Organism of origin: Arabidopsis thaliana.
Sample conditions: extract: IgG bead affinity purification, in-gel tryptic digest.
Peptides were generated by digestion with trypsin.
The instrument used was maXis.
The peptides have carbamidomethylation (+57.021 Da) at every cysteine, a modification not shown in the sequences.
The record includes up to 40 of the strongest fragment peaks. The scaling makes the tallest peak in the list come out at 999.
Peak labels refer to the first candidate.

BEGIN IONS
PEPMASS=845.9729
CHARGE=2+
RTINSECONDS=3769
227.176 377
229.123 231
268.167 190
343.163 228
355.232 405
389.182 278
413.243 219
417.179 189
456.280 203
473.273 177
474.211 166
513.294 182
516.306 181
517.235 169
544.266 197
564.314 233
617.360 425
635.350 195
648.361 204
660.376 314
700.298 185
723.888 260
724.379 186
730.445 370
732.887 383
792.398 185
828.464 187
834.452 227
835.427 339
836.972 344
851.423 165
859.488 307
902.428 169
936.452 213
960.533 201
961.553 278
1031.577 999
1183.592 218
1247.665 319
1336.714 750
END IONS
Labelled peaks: y4 at 516.306 | y5 +T at 617.360 | y6 +I at 730.445 | y7 +E at 859.488 | y8 +T at 960.533 | y9 +A at 1031.577 | y12 +TGF at 1336.714 | y13^2 +Q at 732.887 | b2 +LL at 227.176 | b3 +Q at 355.232 | b4 +T at 456.280 | b5 +G at 513.294 | b6 +F at 660.376 | y13-H2O^2 at 723.888 | y13-NH3^2 at 724.379 | precursor-H2O^2 at 836.972
Peptide candidates:
- LLQTGFATEITELVR (prob. 0.99)
Chemical formula: C76H127N19O24
Monoisotopic mass: 1689.9301 Da
Intensity explained: 53%
Cleavages seen: 10 of 14
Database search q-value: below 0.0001
Precursor neutral mass: 1689.931 Da
Order not fixed by the main ion series: E12-R15